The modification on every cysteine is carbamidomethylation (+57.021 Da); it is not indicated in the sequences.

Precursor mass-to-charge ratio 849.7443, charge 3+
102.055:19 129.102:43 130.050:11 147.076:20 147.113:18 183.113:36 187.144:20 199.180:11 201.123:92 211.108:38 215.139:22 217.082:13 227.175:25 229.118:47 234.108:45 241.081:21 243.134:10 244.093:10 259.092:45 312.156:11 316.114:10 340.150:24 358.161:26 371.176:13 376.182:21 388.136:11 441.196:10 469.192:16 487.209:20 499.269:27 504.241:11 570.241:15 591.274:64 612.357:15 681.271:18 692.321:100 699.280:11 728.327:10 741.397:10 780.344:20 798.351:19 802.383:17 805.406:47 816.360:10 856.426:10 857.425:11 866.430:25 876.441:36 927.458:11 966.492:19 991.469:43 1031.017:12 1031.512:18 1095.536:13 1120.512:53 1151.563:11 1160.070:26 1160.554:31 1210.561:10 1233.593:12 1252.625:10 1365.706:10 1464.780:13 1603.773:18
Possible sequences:
1. EVEEETVKPCLIEDALTSQNDK, confident, 99%
Modified residues: only the fixed ones
Calculated monoisotopic mass: 2546.2058 Da
Explained intensity: 76%
Cleavages seen: 16 of 21
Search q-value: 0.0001
Neutral mass: 2546.211 Da
Annotated peaks:
ion	m/z
y1	147.113
y3	376.182
y4	504.241
y5	591.274
y6	692.321
y7	805.406
y8	876.441
y9	991.469
y10	1120.512
y11	1233.593
y14	1603.773
y14^2	802.383
y15^2	866.430
y17^2	966.492
y18^2	1031.017
y19^2	1095.536
b2	229.118
b3	358.161
b4	487.209
b7	816.360
y1-H2O	129.102
y15-H2O^2	857.425
b2-H2O	211.108
b3-H2O	340.150
b4-H2O	469.192
b6-H2O	699.280
b7-H2O	798.351
a1	102.055
a2	201.123
internal LT-CO	187.144
internal LI-CO	199.180
internal LT	215.139
internal LI	227.175
internal EE-H2O	241.081
internal IE	243.134
internal EE	259.092
internal EDA	316.114
internal PCL	371.176
internal EEE	388.136
internal KPCL	499.269
internal PCLIED	728.327
y18^2 13C	1031.512

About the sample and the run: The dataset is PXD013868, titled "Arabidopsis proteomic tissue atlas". In terms of species, the sample is from Arabidopsis thaliana. Recorded for this sample: strain: Columbia-0; genotype: wild type. The digest was prepared with trypsin. Instrument: Q Exactive HF; fragmentation: HCD.